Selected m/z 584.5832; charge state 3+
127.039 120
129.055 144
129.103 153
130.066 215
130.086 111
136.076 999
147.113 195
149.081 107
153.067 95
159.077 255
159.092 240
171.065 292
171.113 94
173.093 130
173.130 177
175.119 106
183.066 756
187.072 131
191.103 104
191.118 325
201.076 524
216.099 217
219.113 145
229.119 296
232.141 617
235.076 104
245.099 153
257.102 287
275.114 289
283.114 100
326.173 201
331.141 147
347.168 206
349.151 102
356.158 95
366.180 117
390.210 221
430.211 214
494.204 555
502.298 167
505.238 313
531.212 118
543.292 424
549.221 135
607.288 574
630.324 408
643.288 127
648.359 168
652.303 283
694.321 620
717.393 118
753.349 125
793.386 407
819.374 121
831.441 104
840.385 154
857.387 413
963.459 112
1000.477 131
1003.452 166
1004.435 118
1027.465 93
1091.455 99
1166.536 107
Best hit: TGTNTWSM(ox)YSLM(ox)DGR (almost certain)
Modified residues: oxidation on M8 and oxidation on M12
Formula: C72H110N20O27S2
Calculated mass: 1750.7291 Da
Error: -0.7 ppm
Share of listed intensity explained: 41%
Bond coverage: 9 of 14
From protein: Flagellar hook protein FlgE (flgE-1, Q885A0)
Observed mass: 1750.728 Da
Residues whose order the peaks leave open: T1-G2, T3-W6, S7-M8
Ions assigned: immonium Y at 136.076, y6+ at 694.321, y2+ at 232.141, y5+ at 607.288, y4+ at 494.204, y5-CH4SO+ at 543.292, y7+ at 857.387, y6-CH4SO+ at 630.324, y7-CH4SO+ at 793.386, b2+ at 159.077, immonium W at 159.092, y3+ at 347.168, b6-H2O+ at 643.288, y1+ at 175.119, y9+ at 1091.455, b4-H2O+ at 356.158

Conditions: Recorded for this sample: organism: Arabidopsis thaliana; strain: Columbia; material: submerged culture medium; genotype: wild type; medium: B5 liquid medium with 1% sucrose; extract: Lys-C/trypsin digest. The peptides result from digestion with trypsin. The measurements used Q Exactive as the mass spectrometer and HCD for fragmentation.